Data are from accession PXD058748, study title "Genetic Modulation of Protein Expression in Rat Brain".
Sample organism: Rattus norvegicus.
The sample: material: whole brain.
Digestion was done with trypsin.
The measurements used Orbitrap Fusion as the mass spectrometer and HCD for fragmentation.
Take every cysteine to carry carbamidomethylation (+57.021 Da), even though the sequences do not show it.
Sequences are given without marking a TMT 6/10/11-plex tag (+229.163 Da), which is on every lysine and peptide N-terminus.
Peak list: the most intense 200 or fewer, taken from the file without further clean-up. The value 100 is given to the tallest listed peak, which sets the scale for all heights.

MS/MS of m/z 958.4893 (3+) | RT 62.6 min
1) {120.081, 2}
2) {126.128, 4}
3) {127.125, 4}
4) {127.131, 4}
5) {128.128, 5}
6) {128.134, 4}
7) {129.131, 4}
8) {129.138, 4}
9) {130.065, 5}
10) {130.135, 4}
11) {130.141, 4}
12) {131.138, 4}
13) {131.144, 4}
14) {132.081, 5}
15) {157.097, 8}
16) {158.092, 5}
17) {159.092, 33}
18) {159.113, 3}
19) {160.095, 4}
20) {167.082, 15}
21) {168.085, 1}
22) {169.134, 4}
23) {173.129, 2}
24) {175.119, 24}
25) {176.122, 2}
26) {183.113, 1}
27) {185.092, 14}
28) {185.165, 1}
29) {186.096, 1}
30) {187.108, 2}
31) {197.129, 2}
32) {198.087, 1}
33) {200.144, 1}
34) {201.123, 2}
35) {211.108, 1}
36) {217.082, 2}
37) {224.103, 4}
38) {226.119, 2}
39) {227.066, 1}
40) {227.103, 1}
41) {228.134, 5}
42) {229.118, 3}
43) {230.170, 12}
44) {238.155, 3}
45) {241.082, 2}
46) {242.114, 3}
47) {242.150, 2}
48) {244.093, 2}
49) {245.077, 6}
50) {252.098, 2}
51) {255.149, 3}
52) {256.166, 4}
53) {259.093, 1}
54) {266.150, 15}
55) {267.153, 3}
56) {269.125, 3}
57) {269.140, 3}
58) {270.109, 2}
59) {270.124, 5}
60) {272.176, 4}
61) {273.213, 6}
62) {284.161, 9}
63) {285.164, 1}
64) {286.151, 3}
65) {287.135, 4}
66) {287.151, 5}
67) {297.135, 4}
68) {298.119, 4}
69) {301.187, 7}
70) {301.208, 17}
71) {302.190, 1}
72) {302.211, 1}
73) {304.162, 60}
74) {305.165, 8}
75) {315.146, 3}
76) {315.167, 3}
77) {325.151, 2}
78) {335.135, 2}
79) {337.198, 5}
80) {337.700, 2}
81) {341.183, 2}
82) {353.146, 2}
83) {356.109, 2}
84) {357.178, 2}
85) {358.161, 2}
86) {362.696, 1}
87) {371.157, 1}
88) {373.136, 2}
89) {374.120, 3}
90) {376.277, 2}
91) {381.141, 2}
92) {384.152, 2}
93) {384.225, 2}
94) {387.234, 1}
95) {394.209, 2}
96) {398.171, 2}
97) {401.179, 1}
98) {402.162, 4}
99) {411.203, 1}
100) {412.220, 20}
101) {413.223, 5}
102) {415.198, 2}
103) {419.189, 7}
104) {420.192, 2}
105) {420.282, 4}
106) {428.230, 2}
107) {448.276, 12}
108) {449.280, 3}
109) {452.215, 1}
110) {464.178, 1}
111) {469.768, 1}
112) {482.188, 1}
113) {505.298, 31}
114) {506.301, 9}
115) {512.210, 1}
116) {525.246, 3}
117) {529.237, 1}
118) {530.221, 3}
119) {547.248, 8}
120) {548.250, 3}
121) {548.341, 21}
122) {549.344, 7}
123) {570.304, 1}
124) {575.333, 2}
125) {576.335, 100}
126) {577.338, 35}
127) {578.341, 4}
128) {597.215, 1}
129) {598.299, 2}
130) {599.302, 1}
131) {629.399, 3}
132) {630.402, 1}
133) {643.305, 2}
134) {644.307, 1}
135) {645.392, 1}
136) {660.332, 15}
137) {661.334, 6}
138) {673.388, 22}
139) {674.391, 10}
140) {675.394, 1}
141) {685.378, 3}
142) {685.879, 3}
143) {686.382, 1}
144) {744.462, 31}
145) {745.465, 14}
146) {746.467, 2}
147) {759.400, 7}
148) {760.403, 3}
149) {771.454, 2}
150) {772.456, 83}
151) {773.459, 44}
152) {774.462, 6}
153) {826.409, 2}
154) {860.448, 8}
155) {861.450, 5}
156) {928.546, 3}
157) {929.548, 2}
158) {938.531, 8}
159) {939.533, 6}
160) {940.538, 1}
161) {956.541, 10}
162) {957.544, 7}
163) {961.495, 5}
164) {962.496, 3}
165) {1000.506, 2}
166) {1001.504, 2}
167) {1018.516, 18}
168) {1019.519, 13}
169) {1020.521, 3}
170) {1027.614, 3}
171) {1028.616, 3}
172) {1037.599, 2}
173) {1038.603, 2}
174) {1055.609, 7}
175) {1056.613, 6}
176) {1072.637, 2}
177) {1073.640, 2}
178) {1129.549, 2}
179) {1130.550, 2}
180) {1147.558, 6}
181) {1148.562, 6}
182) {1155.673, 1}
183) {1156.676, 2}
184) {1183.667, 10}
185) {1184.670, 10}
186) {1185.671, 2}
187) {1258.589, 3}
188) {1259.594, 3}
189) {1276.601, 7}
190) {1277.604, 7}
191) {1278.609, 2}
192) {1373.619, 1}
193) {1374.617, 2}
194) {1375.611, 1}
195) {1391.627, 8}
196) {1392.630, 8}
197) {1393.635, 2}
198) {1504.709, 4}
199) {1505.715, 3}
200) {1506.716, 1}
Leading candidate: AFGAPVPSVQWLDEEGTTVLQDER, 99%
PTMs: only the fixed ones | Chemical formula: C125[13C]4H198N31[15N]O42 | Monoisotopic mass: 2872.4446 Da | Precursor mass error: +0.5 ppm | Bonds covered: 22 of 23 | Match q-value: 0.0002 | Neutral mass: 2872.446 Da | Stretches of unproven order: P7-S8
Labelled peaks:
- immonium F, 120.081
- reporter ion, 126.128
- reporter ion, 127.125
- reporter ion, 127.131
- reporter ion, 128.128
- reporter ion, 128.134
- reporter ion, 129.131
- reporter ion, 129.138
- reporter ion, 130.135
- reporter ion, 130.141
- reporter ion, 131.138
- reporter ion, 131.144
- internal-PS-28, 157.097
- y1-17, 158.092
- immonium W, 159.092
- internal-SV-28, 159.113
- immonium W+i, 160.095
- internal-PS-18, 167.082
- internal-PS-18+i, 168.085
- internal-PV-28, 169.134
- internal-TV-28, 173.129
- y1, 175.119
- y1+i, 176.122
- internal-TV-18, 183.113
- internal-PS, 185.092
- internal-PS+i, 186.096
- internal-SV, 187.108
- internal-PV, 197.129
- internal-TV, 201.123
- internal-DE-28, 217.082
- internal-GAP, 226.119
- internal-DE-18, 227.066
- internal-VQ, 228.134
- internal-LD, 229.118
- tag ion, 230.170
- internal-EE-18, 241.082
- internal-LQ, 242.150
- internal-QD, 244.093
- internal-DE, 245.077
- internal-EE, 259.093
- internal-VPS-18, 266.150
- internal-VPS-18+i, 267.153
- a1, 273.213
- internal-VPS, 284.161
- internal-VPS+i, 285.164
- y2-18, 286.151
- y2-17, 287.135
- internal-QW-28, 287.151
- b1, 301.208
- b1+i, 302.211
- y2, 304.162
- y2+i, 305.165
- internal-QW, 315.146
- internal-SVQ, 315.167
- internal-DEE-18, 356.109
- internal-LQD, 357.178
- internal-LDE, 358.161
- internal-QDE, 373.136
- internal-DEE, 374.120
- y3-18, 401.179
- y3-17, 402.162
- internal-PSVQ, 412.220
- internal-PSVQ+i, 413.223
- internal-WLD, 415.198
- y3, 419.189
- y3+i, 420.192
- a2, 420.282
- internal-QWL, 428.230
- b2, 448.276
- b2+i, 449.280
- b3, 505.298
- b3+i, 506.301
- y4-18, 529.237
- y4-17, 530.221
- y4, 547.248
- y4+i, 548.250
- a4, 548.341
- a4+i, 549.344
- b4, 576.335
- b4+i, 577.338
- b4+2i, 578.341
- internal-PSVQW, 598.299
- internal-PSVQW+i, 599.302
- y5-17, 643.305
- y5-17+i, 644.307
- a5, 645.392
- y5, 660.332
- y5+i, 661.334
- b5, 673.388
- b5+i, 674.391
- b5+2i, 675.394
- a6, 744.462
- a6+i, 745.465
- a6+2i, 746.467
- y6, 759.400
- y6+i, 760.403
- b6, 772.456
- b6+i, 773.459
- b6+2i, 774.462
- y7, 860.448
- y7+i, 861.450
- a8, 928.546
- a8+i, 929.548
- b8-18, 938.531
- b8-18+i, 939.533
- b8-18+2i, 940.538
- b8, 956.541
- b8+i, 957.544
- y8, 961.495
- y8+i, 962.496
- y9-18, 1000.506
- y9-18+i, 1001.504
- y9, 1018.516
- y9+i, 1019.519
- y9+2i, 1020.521
- a9, 1027.614
- a9+i, 1028.616
- b9-18, 1037.599
- b9-18+i, 1038.603
- b9, 1055.609
- b9+i, 1056.613
- y10-18, 1129.549
- y10-18+i, 1130.550
- y10, 1147.558
- y10+i, 1148.562
- a10, 1155.673
- a10+i, 1156.676
- b10, 1183.667
- b10+i, 1184.670
- b10+2i, 1185.671
- y11-18, 1258.589
- y11-18+i, 1259.594
- y11, 1276.601
- y11+i, 1277.604
- y11+2i, 1278.609
- y12-18, 1373.619
- y12, 1391.627
- y12+i, 1392.630
- y12+2i, 1393.635
- y13, 1504.709
- y13+i, 1505.715
- y13+2i, 1506.716